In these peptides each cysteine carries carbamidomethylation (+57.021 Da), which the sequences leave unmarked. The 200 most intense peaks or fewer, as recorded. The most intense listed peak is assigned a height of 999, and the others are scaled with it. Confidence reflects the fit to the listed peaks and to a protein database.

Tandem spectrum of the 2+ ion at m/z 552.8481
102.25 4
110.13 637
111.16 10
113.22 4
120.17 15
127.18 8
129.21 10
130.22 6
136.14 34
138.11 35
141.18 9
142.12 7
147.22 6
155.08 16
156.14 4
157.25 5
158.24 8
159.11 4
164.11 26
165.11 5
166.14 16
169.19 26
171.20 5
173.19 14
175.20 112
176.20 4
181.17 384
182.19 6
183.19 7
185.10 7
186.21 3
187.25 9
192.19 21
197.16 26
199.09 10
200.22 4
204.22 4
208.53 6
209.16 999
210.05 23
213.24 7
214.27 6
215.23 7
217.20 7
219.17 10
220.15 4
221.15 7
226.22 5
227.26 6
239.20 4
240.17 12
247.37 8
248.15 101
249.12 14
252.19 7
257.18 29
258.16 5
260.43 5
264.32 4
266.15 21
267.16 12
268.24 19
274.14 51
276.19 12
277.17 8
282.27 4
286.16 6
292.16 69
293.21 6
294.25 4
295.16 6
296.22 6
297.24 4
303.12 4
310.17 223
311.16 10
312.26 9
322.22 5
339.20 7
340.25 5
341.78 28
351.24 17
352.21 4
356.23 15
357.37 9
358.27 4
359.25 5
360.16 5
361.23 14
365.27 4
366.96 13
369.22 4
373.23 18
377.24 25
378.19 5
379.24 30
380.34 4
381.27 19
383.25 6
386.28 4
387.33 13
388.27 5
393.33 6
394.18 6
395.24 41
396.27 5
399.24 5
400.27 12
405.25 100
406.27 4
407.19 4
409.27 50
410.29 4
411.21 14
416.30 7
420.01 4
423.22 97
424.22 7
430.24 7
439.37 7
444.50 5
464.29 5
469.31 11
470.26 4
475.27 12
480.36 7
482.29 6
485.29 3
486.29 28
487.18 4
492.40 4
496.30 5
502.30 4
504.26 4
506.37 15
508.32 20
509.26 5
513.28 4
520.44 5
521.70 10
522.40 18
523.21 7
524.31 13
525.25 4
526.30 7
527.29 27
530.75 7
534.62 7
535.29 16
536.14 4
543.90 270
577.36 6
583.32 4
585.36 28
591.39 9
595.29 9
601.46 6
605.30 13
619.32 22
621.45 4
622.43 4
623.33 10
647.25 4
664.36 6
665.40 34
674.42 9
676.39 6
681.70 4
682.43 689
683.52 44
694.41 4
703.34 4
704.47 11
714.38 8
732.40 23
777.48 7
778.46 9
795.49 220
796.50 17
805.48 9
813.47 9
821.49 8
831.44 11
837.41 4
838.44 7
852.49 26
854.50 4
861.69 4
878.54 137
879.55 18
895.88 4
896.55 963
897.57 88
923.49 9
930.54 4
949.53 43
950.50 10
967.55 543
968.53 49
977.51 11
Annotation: y1+ at 175.20, y2+ at 274.14, y4+ at 486.29, y5+ at 585.36, y6+ at 682.43, y6++ at 341.78, y7+ at 795.49, y8+ at 896.55, y9+ at 967.55, b2+ at 209.16, b3+ at 310.17, b4+ at 423.22, b6+ at 619.32, b7+ at 732.40, y2-NH3+ at 257.18, y6-NH3+ at 665.40, y8-H2O+ at 878.54, y9-H2O+ at 949.53, b3-H2O+ at 292.16, b4-H2O+ at 405.25, a2+ at 181.17, a4+ at 395.24, parent-H2O++ at 543.90, b4-H2O+ iso1 at 406.27, b4+ iso1 at 424.22, y4+ iso1 at 487.18, y6+ iso1 at 683.52, y7+ iso1 at 796.50, y8-H2O+ iso1 at 879.55, y8+ iso1 at 897.57, y9-H2O+ iso1 at 950.50, y9+ iso1 at 968.53
Best candidate: HATLPVLVVR (confidence 99%)
Modifications: none; Monoisotopic mass: 1103.6815 Da; Error: +0.1 ppm; Matched intensity: 71%; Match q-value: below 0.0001; Neutral mass: 1103.682 Da; Residues whose order the peaks leave open: none

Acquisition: Sample from Salmonella phage SPN3US. Experimental condition: material: cells; medium: M9CA medium with glucose. Cleavage enzyme: trypsin. Acquired on Orbitrap Fusion Lumos. Expect fragment mass errors of up to 0.5 m/z.